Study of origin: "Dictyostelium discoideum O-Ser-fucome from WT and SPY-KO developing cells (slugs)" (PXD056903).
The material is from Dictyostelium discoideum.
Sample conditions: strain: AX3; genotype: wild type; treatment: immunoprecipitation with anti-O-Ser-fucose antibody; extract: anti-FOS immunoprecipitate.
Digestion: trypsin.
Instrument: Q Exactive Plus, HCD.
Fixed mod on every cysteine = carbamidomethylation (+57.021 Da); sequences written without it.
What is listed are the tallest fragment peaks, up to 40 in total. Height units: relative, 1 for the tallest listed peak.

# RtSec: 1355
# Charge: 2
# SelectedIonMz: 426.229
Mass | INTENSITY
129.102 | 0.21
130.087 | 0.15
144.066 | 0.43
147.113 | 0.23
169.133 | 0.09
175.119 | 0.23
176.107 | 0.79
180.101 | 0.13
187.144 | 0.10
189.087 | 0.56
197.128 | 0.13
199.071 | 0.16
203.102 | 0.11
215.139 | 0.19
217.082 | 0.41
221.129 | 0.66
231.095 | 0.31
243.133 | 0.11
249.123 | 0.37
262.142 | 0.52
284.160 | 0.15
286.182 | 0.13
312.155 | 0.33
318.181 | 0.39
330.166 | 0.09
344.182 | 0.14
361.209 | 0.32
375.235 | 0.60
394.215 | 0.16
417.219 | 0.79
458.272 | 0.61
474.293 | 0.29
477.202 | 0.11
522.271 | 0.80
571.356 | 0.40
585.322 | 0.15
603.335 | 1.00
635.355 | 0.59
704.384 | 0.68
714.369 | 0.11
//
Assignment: FTEIVDK
Estimated confidence: 0.99
Mods: none
Elemental formula: C39H62N8O13
Explained intensity: 34%
Bonds covered: 6 of 6
Precursor neutral mass: 850.443 Da
Residues the ladder does not order: none
Labelled peaks: 147.113 y1 +K, 262.142 y2 +D, 361.209 y3 +V, 474.293 y4 +I, 603.335 y5 +E, 704.384 y6 +T, 249.123 b2 +FT, 129.102 y1-H2O, 130.087 y1-NH3, 344.182 y3-NH3, 585.322 y5-H2O, 221.129 a2
Another precursor seems to contribute: DTLM[+15.9949]ISR/2 at m/z 426.22, with 175.119 y1, 217.082 b2, 330.166 b3, 375.235 y3, 477.202 b4, 522.271 y4, 635.355 y5